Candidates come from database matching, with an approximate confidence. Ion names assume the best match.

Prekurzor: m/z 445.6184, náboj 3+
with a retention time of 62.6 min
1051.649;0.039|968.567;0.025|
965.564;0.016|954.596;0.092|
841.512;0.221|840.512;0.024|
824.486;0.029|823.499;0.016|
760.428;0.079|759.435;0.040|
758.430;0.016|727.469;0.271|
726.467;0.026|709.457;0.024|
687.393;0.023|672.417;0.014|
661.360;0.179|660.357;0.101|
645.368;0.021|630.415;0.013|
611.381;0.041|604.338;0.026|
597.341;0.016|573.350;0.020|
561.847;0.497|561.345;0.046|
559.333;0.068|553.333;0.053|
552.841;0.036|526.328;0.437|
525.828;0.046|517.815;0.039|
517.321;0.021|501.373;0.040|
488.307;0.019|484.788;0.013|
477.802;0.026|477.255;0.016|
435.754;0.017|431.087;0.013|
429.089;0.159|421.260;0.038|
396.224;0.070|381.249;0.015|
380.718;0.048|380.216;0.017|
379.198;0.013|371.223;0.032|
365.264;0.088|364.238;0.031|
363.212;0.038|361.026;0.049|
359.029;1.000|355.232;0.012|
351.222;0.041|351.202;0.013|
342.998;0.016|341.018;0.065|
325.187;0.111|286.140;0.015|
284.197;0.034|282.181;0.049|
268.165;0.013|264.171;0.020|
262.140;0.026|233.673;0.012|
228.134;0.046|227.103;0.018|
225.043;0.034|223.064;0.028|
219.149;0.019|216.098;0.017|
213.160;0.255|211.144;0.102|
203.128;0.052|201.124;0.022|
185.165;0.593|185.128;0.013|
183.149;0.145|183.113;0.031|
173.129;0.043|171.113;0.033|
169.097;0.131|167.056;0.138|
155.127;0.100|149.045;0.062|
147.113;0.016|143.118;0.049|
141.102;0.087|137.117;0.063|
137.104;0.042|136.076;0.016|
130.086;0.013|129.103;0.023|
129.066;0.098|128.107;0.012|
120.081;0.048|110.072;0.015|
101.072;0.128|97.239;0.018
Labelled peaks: 155.127: y1 +K(+8.01), 365.264: y3 +PI, 501.373: y4 +K(+8.01), 630.415: y5 +E, 727.469: y6 +P, 364.238: y6^2, 841.512: y7 +N, 421.260: y7^2, 954.596: y8 +I, 477.802: y8^2, 1051.649: y9 +P, 526.328: y9^2, 351.222: y9^3, 561.847: y10^2 +A, 611.381: y11^2 +V, 213.160: b2 +IV, 284.197: b3 +A, 381.249: b4 +P, 137.117: y1-18, 709.457: y6-18, 355.232: y6-18^2, 823.499: y7-18, 824.486: y7-17, 517.321: y9-18^2, 517.815: y9-17^2, 552.841: y10-18^2, 553.333: y10-17^2, 185.165: a2, 141.102: int. AP-28, 143.118: int. VA-28, 169.097: int. AP, 171.113: int. VA, 183.149: int. PI-28, 211.144: int. PI, 227.103: int. PE, 228.134: int. IN, 268.165: int. VAP, 282.181: int. API, 325.187: int. PIN, 363.212: int. PEK(+8.01), 396.224: int. APIN, 477.255: int. NPEK(+8.01), 573.350: int. PEK(+8.01)PI, 687.393: int. PINPEK(+8.01)
Peptide call: IVAPINPEK(+8.01)PIK(+8.01) (confident)
Modifications: a heavy SILAC label on K9 and a heavy SILAC label on K12
Chemical formula: C50[13C]12H107N11[15N]4O16
Calculated monoisotopic mass: 1333.8304 Da
Precursor error: +2.2 ppm
Share of listed intensity explained: 56%
Bonds covered: 10 of 11
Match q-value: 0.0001
Protein's organism: Drosophila melanogaster
Measured neutral mass: 1333.833 Da

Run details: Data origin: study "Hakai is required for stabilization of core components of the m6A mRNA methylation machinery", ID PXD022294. Sampled organism(s): Drosophila melanogaster. Sample details: strain: S2R+; material: cells; silac mix: Hakai knockdown (heavy) vs lacZ control knockdown (light), forward. The sample was digested using trypsin. MS instrument: Q Exactive Plus | fragmentation: HCD.